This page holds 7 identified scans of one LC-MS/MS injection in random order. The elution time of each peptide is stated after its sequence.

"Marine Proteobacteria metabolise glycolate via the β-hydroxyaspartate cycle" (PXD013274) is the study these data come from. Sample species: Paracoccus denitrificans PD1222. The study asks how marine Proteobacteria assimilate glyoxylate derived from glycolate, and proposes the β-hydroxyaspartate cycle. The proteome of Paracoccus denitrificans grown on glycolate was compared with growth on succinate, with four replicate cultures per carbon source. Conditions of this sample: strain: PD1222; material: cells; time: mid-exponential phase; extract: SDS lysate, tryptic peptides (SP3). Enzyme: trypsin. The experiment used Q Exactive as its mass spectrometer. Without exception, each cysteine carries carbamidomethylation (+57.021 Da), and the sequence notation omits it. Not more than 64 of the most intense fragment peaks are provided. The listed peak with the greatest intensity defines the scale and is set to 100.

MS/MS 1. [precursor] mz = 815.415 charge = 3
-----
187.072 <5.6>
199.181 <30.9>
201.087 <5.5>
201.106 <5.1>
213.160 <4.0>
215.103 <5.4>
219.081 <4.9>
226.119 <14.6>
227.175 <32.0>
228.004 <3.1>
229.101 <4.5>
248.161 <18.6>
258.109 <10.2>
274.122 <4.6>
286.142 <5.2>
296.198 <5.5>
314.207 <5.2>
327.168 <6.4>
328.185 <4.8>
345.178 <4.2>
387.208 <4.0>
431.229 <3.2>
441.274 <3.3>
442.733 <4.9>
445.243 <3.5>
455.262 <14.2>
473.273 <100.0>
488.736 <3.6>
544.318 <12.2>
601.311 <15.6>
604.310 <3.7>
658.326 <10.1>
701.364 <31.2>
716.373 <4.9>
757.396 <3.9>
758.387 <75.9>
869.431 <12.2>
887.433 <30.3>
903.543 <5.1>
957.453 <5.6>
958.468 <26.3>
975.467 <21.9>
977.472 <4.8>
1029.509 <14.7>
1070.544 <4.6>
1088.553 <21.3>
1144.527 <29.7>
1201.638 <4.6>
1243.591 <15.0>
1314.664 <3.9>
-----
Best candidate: ILSMVDGVCLLVDAAEGPMPQTK
Est. probability: 99%
Annotation: 187.072 is int(DA), 199.181 is a2, 201.087 is int(AE), 201.106 is int(PM-CO), 213.160 is int(LV), 215.103 is int(VD), 219.081 is int(SM), 226.119 is int(PQ), 227.175 is b2, 229.101 is int(PM), 248.161 is y2, 258.109 is int(DAA), 274.122 is int(CL), 286.142 is int(VDA), 296.198 is b3-H2O, 314.207 is b3, 327.168 is int(PQT), 328.185 is int(LVD), 387.208 is int(CLL), 441.274 is int(LLVD), 445.243 is b4, 455.262 is y4-H2O, 473.273 is y4, 544.318 is b5, 604.310 is y5, 701.364 is y6, 716.373 is b7, 758.387 is y7, 869.431 is y8-H2O, 887.433 is y8, 957.453 is b9-H2O, 958.468 is y9, 975.467 is b9, 1029.509 is y10, 1070.544 is b10-H2O, 1088.553 is b10, 1144.527 is y11, 1201.638 is b11, 1243.591 is y12
RT (min): 132.4

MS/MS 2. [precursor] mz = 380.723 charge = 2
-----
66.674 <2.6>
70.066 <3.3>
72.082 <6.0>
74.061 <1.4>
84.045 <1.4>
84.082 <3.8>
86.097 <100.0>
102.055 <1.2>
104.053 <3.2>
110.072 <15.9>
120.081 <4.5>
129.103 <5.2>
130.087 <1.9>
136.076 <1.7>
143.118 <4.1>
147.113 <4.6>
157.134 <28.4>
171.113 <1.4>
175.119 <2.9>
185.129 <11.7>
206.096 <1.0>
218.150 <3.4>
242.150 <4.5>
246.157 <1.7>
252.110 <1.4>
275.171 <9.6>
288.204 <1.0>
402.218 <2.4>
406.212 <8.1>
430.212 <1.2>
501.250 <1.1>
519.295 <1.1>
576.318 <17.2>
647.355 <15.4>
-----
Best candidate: LAGIMGAK
Est. probability: 99%
Annotation: 84.082 is imm K-NH3, 86.097 is imm L/I, 104.053 is imm M, 129.103 is y1-H2O, 130.087 is y1-NH3, 143.118 is int(GI-CO), 147.113 is y1, 157.134 is a2, 171.113 is int(GI), 185.129 is b2, 218.150 is y2, 242.150 is b3, 275.171 is y3, 406.212 is y4, 519.295 is y5, 576.318 is y6, 647.355 is y7
RT (min): 32.5

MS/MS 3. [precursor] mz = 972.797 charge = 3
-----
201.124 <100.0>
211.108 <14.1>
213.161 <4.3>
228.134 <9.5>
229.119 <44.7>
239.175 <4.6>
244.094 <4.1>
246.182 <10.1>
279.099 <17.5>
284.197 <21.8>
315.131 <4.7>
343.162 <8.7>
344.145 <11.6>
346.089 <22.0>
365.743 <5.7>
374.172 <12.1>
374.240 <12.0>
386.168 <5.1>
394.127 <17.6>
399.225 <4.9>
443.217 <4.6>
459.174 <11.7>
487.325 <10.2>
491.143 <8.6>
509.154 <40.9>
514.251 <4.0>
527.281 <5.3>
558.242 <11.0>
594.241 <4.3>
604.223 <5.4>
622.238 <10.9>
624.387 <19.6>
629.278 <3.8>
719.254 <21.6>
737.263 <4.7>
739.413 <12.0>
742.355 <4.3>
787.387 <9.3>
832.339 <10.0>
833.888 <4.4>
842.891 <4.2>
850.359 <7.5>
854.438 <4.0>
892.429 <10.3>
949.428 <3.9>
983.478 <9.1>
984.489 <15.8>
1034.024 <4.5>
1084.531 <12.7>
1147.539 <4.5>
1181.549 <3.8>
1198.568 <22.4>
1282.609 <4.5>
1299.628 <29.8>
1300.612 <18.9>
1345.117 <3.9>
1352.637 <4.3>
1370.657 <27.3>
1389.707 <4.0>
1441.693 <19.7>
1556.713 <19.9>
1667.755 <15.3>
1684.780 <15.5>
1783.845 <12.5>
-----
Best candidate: EVYDDDLVALVQDAATNTEDDHLQVK
Est. probability: 99%
Annotation: 201.124 is a2, 211.108 is b2-H2O, 213.161 is int(LV), 228.134 is int(VQ), 229.119 is b2, 244.094 is int(QD), 246.182 is y2, 279.099 is int(YD), 284.197 is int(LVA), 315.131 is int(QDA), 343.162 is int(VQD), 344.145 is int(DDL), 346.089 is int(DDD), 374.172 is b3-H2O, 374.240 is y3, 386.168 is int(QDAA), 394.127 is int(YDD), 399.225 is int(DLVA), 443.217 is int(DDLV), 459.174 is int(DDDL), 487.325 is y4, 509.154 is int(YDDD), 594.241 is a5, 604.223 is b5-H2O, 622.238 is b5, 624.387 is y5, 719.254 is b6-H2O, 737.263 is b6, 739.413 is y6, 832.339 is b7-H2O, 833.888 is y15-H2O(2+), 842.891 is y15(2+), 854.438 is y7, 892.429 is y16(2+), 983.478 is y8, 984.489 is y18(2+), 1034.024 is y19(2+), 1084.531 is y9, 1181.549 is y10-NH3, 1198.568 is y10, 1299.628 is y11, 1352.637 is y12-H2O, 1370.657 is y12, 1441.693 is y13, 1556.713 is y14, 1667.755 is y15-NH3, 1684.780 is y15, 1783.845 is y16
RT (min): 112.9

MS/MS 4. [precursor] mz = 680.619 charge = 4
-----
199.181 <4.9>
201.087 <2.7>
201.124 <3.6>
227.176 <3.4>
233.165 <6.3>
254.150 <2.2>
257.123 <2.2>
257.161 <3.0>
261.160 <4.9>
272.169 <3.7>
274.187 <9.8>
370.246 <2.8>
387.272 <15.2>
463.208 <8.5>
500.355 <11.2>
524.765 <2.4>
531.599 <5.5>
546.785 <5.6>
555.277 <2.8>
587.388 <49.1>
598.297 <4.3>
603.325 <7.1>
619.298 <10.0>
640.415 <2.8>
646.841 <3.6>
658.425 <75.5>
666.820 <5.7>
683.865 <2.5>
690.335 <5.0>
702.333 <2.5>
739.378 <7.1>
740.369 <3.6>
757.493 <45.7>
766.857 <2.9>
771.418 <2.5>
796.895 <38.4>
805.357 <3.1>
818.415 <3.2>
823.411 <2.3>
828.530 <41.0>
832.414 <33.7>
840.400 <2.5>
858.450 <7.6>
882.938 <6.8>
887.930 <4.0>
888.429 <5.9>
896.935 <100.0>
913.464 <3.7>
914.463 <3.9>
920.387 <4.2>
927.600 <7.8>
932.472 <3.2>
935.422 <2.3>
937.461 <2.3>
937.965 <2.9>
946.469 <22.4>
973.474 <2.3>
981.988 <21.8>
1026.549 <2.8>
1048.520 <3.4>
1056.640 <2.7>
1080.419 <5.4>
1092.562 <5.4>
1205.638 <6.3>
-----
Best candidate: LFADRPASPHLSGQDAEVAVASLLVR
Est. probability: 99%
Annotation: 201.087 is int(AE), 201.124 is int(LS), 233.165 is a2, 257.161 is y2-NH3, 261.160 is b2, 274.187 is y2, 370.246 is y3-NH3, 387.272 is y3, 500.355 is y4, 531.599 is b15(3+), 546.785 is b10(2+), 555.277 is b16(3+), 587.388 is y5, 598.297 is b17(3+), 603.325 is b5, 640.415 is y6-H2O, 646.841 is b12(2+), 658.425 is y6, 739.378 is b14(2+), 757.493 is y7, 771.418 is b7, 796.895 is b15(2+), 823.411 is b16-H2O(2+), 828.530 is y8, 832.414 is b16(2+), 858.450 is b8, 887.930 is b17-H2O(2+), 888.429 is b17-NH3(2+), 896.935 is b17(2+), 927.600 is y9, 937.461 is b18-H2O(2+), 937.965 is b18-NH3(2+), 946.469 is b18(2+), 973.474 is b19-NH3(2+), 981.988 is b19(2+), 1056.640 is y10, 1092.562 is b10, 1205.638 is b11
Likely interfering peptide: IIDGDVATGALIGAAGGALCDDAGVCQR (4+), giving 227.176 is b2, 463.208 is y3, 619.298 is y5, 690.335 is y6, 913.464 is b10, 920.387 is y8, 1026.549 is b11, 1080.419 is y9
RT (min): 97.7

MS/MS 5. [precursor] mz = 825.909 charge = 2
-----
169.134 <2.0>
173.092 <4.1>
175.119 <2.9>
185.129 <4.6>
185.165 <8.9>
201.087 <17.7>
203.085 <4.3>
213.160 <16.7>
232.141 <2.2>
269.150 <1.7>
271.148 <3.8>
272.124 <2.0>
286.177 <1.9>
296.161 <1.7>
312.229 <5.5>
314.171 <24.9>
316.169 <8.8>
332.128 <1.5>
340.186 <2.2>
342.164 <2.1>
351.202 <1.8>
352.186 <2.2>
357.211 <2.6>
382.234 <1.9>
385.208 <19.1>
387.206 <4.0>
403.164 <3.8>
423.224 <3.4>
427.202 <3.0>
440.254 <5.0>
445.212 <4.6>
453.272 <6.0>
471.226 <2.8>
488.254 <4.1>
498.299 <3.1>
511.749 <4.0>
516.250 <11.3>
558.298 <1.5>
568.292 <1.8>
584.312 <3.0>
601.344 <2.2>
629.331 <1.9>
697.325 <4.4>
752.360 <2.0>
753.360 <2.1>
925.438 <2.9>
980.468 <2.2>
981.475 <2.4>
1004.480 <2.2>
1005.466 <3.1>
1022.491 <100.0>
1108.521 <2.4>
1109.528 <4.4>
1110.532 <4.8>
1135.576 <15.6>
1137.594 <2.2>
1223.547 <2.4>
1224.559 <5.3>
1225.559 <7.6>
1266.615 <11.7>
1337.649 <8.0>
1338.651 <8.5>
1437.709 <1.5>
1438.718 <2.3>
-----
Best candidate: AELAMLPVENSTYGR
Est. probability: 99%
Annotation: 173.092 is a2, 175.119 is y1, 185.129 is int(LA), 201.087 is b2, 203.085 is int(AM), 232.141 is y2, 286.177 is a3, 296.161 is b3-H2O, 314.171 is b3, 316.169 is int(LAM), 357.211 is a4, 385.208 is b4, 445.212 is int(ELAM), 488.254 is a5, 511.749 is y9(2+), 516.250 is b5, 568.292 is y10(2+), 629.331 is b6, 697.325 is y6, 925.438 is y8, 1004.480 is y9-H2O, 1005.466 is y9-NH3, 1022.491 is y9, 1135.576 is y10, 1266.615 is y11, 1337.649 is y12, 1338.651 is y12+i
RT (min): 73.8

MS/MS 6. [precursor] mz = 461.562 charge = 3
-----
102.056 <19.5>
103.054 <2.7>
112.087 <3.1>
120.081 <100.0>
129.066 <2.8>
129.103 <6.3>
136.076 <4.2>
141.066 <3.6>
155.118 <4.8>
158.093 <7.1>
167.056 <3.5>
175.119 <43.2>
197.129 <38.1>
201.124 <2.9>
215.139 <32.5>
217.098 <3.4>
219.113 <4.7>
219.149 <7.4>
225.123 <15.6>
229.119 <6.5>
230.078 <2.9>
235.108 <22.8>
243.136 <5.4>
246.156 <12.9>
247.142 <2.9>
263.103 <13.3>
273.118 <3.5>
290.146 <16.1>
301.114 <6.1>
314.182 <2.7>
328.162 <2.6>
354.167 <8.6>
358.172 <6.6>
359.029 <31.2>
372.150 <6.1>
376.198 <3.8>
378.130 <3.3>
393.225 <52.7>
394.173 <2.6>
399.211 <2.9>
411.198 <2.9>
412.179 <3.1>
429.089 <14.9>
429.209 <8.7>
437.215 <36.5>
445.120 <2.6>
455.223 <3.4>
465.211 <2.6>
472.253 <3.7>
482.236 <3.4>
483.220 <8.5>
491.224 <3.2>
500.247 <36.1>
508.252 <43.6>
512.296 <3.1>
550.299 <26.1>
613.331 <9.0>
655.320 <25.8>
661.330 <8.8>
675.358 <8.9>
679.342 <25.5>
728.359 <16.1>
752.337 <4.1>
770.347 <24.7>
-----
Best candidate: KNDAALDFDFAR
Est. probability: 99%
Annotation: 112.087 is imm R-NH3, 120.081 is imm F, 158.093 is y1-NH3, 175.119 is y1, 201.124 is int(LD-CO), 219.113 is int(FA), 229.119 is int(LD), 230.078 is int(ND), 235.108 is int(DF-CO), 246.156 is y2, 263.103 is int(DF), 301.114 is int(NDA), 328.162 is y5(2+), 358.172 is b3, 372.150 is int(NDAA), 376.198 is y3-NH3, 378.130 is int(DFD), 393.225 is y3, 411.198 is b4-H2O, 412.179 is b4-NH3, 429.209 is b4, 472.253 is a5, 482.236 is b5-H2O, 483.220 is b5-NH3, 491.224 is y4-NH3, 500.247 is b5, 508.252 is y4, 613.331 is b6, 655.320 is y5, 728.359 is b7, 752.337 is y6-H2O, 770.347 is y6
RT (min): 61.8

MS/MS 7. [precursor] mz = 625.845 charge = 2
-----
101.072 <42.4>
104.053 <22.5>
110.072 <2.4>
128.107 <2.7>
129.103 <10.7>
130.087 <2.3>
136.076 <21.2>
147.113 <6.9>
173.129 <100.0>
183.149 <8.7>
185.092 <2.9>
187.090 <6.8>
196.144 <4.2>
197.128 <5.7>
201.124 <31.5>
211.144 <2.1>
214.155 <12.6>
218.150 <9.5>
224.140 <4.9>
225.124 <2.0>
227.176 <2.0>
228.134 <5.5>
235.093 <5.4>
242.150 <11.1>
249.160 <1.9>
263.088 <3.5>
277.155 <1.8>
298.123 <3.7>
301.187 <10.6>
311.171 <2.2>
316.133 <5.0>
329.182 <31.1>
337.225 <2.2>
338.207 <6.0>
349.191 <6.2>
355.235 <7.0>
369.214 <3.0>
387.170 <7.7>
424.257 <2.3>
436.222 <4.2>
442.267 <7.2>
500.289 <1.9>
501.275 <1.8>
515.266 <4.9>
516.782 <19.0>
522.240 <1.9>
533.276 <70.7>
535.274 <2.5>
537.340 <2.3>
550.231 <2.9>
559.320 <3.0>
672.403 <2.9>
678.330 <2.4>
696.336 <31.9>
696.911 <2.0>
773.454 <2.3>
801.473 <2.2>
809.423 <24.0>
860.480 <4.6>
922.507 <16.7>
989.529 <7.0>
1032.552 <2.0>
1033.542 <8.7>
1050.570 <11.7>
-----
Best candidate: TVQLLYPSMAK
Est. probability: 99%
Annotation: 101.072 is imm Q, 104.053 is imm M, 129.103 is y1-H2O, 130.087 is y1-NH3, 136.076 is imm Y, 147.113 is y1, 173.129 is a2, 185.092 is int(PS), 201.124 is b2, 214.155 is int(QL-CO), 218.150 is y2, 227.176 is int(LL), 228.134 is int(VQ), 242.150 is int(QL), 249.160 is int(LY-CO), 277.155 is int(LY), 298.123 is int(PSM-H2O), 301.187 is a3, 311.171 is b3-H2O, 316.133 is int(PSM), 329.182 is b3, 349.191 is y3, 355.235 is int(QLL), 387.170 is int(PSMA), 424.257 is b4-H2O, 436.222 is y4, 442.267 is b4, 515.266 is y5-H2O, 516.782 is y9-H2O(2+), 533.276 is y5, 537.340 is b5-H2O, 678.330 is y6-H2O, 696.336 is y6, 809.423 is y7, 922.507 is y8, 1032.552 is y9-H2O, 1033.542 is b9, 1050.570 is y9
RT (min): 67.9